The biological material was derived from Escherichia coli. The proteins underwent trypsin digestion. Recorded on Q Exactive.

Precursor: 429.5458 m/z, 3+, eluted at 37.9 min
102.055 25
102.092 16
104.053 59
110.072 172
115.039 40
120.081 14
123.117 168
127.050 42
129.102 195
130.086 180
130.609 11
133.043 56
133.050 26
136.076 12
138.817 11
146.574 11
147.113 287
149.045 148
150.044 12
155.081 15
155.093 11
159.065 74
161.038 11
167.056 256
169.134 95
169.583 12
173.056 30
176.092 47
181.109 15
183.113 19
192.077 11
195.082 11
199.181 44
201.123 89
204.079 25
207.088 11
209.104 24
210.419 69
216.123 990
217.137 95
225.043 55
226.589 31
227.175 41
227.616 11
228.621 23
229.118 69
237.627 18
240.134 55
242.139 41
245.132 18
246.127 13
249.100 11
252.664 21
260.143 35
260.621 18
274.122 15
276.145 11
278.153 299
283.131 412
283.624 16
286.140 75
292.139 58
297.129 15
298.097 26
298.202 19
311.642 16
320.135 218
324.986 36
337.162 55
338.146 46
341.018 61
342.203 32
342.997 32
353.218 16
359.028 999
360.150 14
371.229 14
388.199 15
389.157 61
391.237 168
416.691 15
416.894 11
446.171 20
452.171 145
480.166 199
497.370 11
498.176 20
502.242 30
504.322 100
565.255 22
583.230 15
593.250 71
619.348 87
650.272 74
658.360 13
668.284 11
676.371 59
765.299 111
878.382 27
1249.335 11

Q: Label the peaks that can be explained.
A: 102.055: a1, 104.053: imm. M, 110.072: imm. H, 129.102: y1-H2O, 130.086: y1-NH3, 133.043: imm. C(cam), 147.113: y1, 252.664: y4^2, 260.143: y2-H2O, 278.153: y2, 286.140: LGD internal, 297.129: b5-H2O^2, 320.135: b3-H2O, 338.146: b3, 342.203: DLL internal, 391.237: y3, 446.171: C(cam)LGD internal, 480.166: b4-H2O, 498.176: b4, 504.322: y4, 593.250: b5-H2O, 619.348: y5, 650.272: b6-H2O, 658.360: y6-H2O, 668.284: b6, 676.371: y6, 765.299: b7-H2O, 878.382: b8-H2O

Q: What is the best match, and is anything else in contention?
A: EAHC(cam)LGDLLMK
Certainty: very strong

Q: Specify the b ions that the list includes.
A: b3, b4 and b6.

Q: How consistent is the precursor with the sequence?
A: Calc. m/z 429.5459, error -0.2 ppm.